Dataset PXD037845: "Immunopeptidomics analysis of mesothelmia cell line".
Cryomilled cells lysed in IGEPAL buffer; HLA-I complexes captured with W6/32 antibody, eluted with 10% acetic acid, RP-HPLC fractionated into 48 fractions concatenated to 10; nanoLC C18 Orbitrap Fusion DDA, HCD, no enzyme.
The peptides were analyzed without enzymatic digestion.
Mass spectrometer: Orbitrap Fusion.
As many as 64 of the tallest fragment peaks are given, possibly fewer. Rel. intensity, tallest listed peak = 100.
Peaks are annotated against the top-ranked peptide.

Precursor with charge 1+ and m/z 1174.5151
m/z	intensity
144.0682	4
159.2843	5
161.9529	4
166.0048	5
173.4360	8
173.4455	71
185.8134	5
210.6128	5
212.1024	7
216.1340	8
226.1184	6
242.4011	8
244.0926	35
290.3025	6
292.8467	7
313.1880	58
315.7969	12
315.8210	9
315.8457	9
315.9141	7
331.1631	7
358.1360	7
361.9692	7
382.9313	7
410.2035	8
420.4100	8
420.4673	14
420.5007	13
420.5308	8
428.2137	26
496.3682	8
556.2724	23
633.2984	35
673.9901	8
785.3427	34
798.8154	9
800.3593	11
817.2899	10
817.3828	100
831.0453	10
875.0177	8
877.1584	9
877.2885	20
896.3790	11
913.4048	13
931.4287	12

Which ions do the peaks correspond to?
  633.2984 y5
  817.3828 y7 +PS
  931.4287 y8 +N
  244.0926 b2 +NE
  358.1360 b3 +N
  785.3427 b7
  913.4048 b8 +Q
  800.3593 y7-NH3
  896.3790 b8-NH3
  313.1880 internal-PSK
  331.1631 internal-SKD
  428.2137 internal-PSKD
  556.2724 internal-PSKDQ

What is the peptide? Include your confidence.
#1 NENPSKDQGW | very strong, 99%